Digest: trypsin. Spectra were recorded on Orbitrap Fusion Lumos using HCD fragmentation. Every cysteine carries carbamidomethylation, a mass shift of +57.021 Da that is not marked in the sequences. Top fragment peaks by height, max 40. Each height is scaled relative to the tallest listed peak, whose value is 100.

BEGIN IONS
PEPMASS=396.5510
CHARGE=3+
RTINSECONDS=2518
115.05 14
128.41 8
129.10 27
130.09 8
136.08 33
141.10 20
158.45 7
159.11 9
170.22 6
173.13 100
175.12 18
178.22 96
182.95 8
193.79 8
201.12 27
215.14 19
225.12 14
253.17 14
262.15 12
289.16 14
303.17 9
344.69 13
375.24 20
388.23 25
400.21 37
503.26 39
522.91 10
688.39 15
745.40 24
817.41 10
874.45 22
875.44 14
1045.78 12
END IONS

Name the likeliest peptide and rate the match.
SLIEK(gg)DVNR
How sure: firm, 99%

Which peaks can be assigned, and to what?
* 173.13 = a2
* 175.12 = y1
* 201.12 = b2
* 289.16 = y2
* 388.23 = y3
* 503.26 = y4
* 745.40 = y5
* 874.45 = y6

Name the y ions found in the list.
y1, y2, y3, y4, y5 and y6.

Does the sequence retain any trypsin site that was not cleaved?
Missed sites: 0.

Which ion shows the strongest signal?
The signal at m/z 173.13 is annotated a2: the first 2 residues (SL), charge 1+, minus CO.

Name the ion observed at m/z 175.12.
The peak at m/z 175.12 is y1: the last residue (R), charge 1+.